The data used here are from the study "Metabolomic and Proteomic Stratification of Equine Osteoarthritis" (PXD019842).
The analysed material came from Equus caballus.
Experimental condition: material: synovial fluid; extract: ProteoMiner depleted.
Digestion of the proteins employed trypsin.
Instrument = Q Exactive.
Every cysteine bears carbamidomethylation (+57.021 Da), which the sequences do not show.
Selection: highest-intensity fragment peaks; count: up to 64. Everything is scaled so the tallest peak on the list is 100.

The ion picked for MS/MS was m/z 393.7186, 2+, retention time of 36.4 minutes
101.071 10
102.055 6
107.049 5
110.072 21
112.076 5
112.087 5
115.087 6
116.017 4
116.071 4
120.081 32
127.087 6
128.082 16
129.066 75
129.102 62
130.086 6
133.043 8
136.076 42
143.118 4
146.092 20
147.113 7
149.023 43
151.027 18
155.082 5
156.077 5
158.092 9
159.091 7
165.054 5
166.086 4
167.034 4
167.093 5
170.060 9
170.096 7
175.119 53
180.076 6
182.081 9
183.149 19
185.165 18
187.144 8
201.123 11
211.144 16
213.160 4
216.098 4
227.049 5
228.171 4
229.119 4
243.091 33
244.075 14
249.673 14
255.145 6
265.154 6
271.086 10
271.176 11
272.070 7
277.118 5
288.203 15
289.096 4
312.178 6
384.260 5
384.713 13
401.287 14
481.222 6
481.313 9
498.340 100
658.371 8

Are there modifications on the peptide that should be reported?
No, there is none to report.

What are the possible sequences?
AGCPIRL
ID confidence: 90%

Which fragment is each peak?
288.203 → y2 +RL
401.287 → y3 +I
498.340 → y4 +P
249.673 → y4^2+
658.371 → y5 +C
129.066 → b2 +AG
289.096 → b3 +C
271.176 → y2-NH3
384.260 → y3-NH3
481.313 → y4-NH3
271.086 → b3-H2O
481.222 → b5-H2O
101.071 → a2
384.713 → p-H2O^2+
112.087 → R-NH3 immonium
133.043 → C(cam) immonium

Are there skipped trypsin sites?
1, located after R6.

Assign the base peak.
mz=498.340; ion=y4; description=the last 4 residues (PIRL), charge 1+